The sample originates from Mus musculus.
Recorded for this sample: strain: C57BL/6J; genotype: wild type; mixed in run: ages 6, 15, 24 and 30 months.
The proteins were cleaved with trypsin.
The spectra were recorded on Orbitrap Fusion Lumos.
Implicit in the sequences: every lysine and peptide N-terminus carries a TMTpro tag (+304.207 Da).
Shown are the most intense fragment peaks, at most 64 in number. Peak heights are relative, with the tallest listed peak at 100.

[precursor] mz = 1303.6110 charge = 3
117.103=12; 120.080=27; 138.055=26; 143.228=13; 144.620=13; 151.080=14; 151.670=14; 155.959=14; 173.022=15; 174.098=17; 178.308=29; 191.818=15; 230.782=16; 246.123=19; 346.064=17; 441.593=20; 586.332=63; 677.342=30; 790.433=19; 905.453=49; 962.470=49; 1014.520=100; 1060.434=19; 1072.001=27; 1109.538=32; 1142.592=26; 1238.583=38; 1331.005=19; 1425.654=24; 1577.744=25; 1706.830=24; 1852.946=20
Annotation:
* 120.080 = imm F
* 586.332 = y5
* 677.342 = b4
* 790.433 = b5
* 905.453 = b6
* 962.470 = b7
* 1014.520 = y9
* 1109.538 = b8
* 1142.592 = y10
* 1238.583 = b9
Candidates: {"GGEELDGFEGEASSTSM(+15.99)ISGASSPYQPTTEPVSQR": 0.60, "GGEELDGFEGEASSTSMISGASSP(+15.99)YQPTTEPVSQR": 0.25}
The doubt is over which residue is modified.
From protein: CKLF-like MARVEL transmembrane domain-containing protein 4 (Cmtm4, Q8CJ61)
Residues: 3-37
Protein's organism: Mus musculus
Precursor neutral mass: 3907.811 Da